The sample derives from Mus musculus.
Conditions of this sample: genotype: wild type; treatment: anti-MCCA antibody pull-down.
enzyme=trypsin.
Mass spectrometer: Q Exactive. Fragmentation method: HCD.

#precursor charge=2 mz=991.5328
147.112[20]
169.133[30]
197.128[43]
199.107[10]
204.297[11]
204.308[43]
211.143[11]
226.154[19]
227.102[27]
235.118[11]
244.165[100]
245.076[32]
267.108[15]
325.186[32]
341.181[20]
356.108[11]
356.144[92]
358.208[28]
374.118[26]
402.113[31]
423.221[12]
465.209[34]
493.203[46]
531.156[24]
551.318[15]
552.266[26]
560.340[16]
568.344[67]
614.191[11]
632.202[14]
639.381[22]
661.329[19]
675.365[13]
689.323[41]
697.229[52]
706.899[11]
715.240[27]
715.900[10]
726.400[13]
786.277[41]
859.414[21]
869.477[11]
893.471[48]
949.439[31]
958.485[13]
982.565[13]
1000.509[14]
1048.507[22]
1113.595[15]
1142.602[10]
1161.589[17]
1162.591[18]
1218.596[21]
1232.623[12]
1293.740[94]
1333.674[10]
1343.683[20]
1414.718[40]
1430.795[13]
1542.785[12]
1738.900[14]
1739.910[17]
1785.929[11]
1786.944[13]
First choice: (+26)-VAPEEHPTLLTEAPLNPK
Posterior probability: 0.85
Mods: an acetaldehyde adduct on the N-terminus
Calculated monoisotopic mass: 1981.0520 Da
Mass error: -0.5 ppm
Matched intensity: 66%
Backbone bonds with an ion: 11 of 17
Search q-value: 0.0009
Precursor neutral mass: 1981.051 Da
Residues the ladder does not order: V1-A2, P3-E4, P7-L9, T11-E12, P14-L15
Interpreted peaks:
147.112	y1
169.133	a2
197.128	b2
199.107	int(PT)
211.143	int(PL)
226.154	y2-H2O
227.102	int(PE)
235.118	int(HP)
244.165	y2
267.108	int(EH)
325.186	int(PLN)
341.181	y3-NH3
356.144	int(PEE)
358.208	y3
423.221	b4
465.209	int(EHPT)
493.203	int(PEEH)
551.318	y5-NH3
552.266	b5
568.344	y5
639.381	y6
661.329	a6
689.323	b6
706.899	y13-H2O 2+
715.900	y13 2+
869.477	y8
893.471	y16 2+
982.565	y9
1000.509	b9
1113.595	b10
1293.740	y12
1343.683	b12
1414.718	b13
1430.795	y13
1738.900	b16
1739.910	b16 13C
1785.929	y16
1786.944	y16 13C